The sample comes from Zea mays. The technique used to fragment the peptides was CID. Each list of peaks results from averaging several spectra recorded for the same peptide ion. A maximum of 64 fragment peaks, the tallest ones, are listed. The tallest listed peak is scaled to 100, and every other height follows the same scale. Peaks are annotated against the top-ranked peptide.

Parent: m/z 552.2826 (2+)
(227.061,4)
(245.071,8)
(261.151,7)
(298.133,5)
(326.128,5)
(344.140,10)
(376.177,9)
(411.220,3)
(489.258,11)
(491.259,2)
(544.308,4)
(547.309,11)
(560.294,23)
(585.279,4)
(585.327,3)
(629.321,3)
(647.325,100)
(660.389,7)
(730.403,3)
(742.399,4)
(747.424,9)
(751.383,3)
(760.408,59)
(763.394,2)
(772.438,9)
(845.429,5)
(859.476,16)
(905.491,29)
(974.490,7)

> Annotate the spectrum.
- y7, 647.325
- y8, 760.408
- y6, 560.294
- y9, 859.476
- y5, 489.258
- b3, 344.140
- y4, 376.177
- b2, 245.071
- y3, 261.151
- y10, 974.490
- b3-H2O, 326.128
- y8-H2O, 742.399
- b2-H2O, 227.061
- y7-H2O, 629.321

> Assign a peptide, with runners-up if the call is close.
{"EDVLSAIDGGK": "99%"}

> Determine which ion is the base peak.
The peak at m/z 647.325 comes from y7, that is, the last 7 residues (SAIDGGK), charge 1+.

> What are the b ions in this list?
b2 and b3.

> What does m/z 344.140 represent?
It is b3 at m/z 344.140: the first 3 residues (EDV), charge 1+.

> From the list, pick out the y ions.
y3, y4, y5, y6, y7, y8, y9 and y10.